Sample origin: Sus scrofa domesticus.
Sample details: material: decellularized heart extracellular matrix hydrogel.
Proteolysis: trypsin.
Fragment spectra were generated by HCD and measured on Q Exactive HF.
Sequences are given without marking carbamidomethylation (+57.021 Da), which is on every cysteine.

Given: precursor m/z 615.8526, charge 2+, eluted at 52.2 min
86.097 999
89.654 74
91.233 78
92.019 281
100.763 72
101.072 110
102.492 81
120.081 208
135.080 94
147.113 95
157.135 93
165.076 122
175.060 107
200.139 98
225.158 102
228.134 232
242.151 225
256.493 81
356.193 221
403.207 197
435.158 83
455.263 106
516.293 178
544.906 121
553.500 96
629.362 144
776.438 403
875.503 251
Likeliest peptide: [Carbamyl]-AIQVFLLGGNR
Certainty: 85%
Close rivals: none of these, 15%
Modifications: carbamylation on the N-terminus | Calculated monoisotopic mass: 1229.6881 Da | Mass error: +2.1 ppm | Backbone bonds with an ion: 6 of 10 | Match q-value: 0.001 | Precursor neutral mass: 1229.691 Da
Peaks accounted for: 403.207 [y4] | 516.293 [y5] | 629.362 [y6] | 776.438 [y7] | 875.503 [y8] | 228.134 [b2] | 356.193 [b3] | 455.263 [b4] | 200.139 [a2] | 242.151 [int IQ] | 86.097 [imm(L/I)] | 101.072 [imm(Q)] | 120.081 [imm(F)]